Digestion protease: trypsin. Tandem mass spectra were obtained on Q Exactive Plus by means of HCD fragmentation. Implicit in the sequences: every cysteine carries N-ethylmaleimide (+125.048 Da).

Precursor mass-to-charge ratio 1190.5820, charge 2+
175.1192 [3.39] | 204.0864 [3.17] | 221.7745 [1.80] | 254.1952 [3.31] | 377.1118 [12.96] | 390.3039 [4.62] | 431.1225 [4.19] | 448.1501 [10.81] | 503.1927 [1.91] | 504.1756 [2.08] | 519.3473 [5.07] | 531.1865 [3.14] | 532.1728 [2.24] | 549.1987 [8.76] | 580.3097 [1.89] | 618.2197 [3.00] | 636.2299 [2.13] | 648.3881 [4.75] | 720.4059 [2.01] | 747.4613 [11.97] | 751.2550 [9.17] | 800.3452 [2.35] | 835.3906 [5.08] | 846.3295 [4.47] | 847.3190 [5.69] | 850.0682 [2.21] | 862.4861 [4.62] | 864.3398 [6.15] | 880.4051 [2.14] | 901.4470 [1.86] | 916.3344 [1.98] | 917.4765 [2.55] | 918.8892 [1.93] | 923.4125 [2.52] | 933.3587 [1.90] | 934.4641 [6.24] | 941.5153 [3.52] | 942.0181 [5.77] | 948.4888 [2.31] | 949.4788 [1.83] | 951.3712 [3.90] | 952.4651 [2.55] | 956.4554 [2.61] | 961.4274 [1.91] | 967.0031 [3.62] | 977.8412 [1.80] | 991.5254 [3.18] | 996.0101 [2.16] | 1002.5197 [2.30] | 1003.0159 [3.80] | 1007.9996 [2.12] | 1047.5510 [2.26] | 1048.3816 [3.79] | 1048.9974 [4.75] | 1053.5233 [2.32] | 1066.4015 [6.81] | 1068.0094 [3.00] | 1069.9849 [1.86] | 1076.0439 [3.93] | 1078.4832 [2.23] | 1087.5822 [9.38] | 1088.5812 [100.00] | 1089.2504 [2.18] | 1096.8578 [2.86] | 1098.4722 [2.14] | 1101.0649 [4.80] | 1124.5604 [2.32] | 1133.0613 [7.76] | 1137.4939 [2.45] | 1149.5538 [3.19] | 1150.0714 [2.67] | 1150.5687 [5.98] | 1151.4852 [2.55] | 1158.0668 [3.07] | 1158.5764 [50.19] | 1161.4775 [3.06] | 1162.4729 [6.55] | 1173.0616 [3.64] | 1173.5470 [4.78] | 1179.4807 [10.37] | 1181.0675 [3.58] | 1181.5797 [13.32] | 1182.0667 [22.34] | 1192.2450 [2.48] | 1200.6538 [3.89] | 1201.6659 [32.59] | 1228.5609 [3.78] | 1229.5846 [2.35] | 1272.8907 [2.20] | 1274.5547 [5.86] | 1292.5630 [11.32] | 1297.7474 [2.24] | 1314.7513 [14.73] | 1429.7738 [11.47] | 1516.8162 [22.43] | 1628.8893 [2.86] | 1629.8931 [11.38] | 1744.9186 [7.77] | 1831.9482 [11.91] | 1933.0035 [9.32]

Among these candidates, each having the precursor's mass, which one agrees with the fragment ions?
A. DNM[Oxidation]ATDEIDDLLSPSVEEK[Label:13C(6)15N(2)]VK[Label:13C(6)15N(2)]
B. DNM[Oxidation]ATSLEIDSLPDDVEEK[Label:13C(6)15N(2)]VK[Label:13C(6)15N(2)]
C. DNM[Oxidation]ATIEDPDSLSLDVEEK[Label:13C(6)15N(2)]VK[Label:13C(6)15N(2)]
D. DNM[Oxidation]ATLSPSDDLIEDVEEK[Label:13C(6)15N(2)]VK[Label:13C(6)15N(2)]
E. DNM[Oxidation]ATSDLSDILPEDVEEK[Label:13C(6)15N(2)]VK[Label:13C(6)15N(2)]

Answer: E
Compare the matched b and y ions: 14 for A, 17 for B, 15 for C, 16 for D and 30 for E.

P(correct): 99%
Labelled peaks:
| m/z | ion |
|---|---|
| 1088.5812 | y9 |
| 1158.5764 | prec-CH4SO(2+) |
| 1201.6659 | y10 |
| 1516.8162 | y13 |
| 1182.0667 | prec-NH3(2+) |
| 1314.7513 | y11 |
| 1181.5797 | prec-H2O(2+) |
| 377.1118 | b3 |
| 747.4613 | y6 |
| 1831.9482 | y16 |
| 1429.7738 | y12 |
| 1629.8931 | y14 |
| 1292.5630 | b12 |
| 448.1501 | b4 |
| 1179.4807 | b11 |
| 1933.0035 | y17 |
| 751.2550 | b7 |
| 549.1987 | b5 |
| 1744.9186 | y15 |
| 1133.0613 | y20(2+) |
| 1066.4015 | b10 |
| 864.3398 | b8 |
| 1274.5547 | b12-H2O |
| 847.3190 | b8-NH3 |
| 519.3473 | y4 |
| 1101.0649 | y20-CH4SO(2+) |
| 648.3881 | y5 |
| 390.3039 | y3 |
| 862.4861 | y7 |
| 846.3295 | b8-H2O |
| 431.1225 | b4-NH3 |
| 1076.0439 | y19(2+) |
| 951.3712 | b9 |
| 1003.0159 | y18(2+) iso1 |
| 1048.3816 | b10-H2O |
| 967.0031 | y17(2+) |
| 254.1952 | y2 |
| 991.5254 | y8 |
| 531.1865 | b5-H2O |
| 1161.4775 | b11-H2O |
| 618.2197 | b6-H2O |
| 1151.4852 | a11 |
| 800.3452 | b8-CH4SO |
| 1002.5197 | y18(2+) |
| 532.1728 | b5-NH3 |
| 636.2299 | b6 |
| 933.3587 | b9-H2O |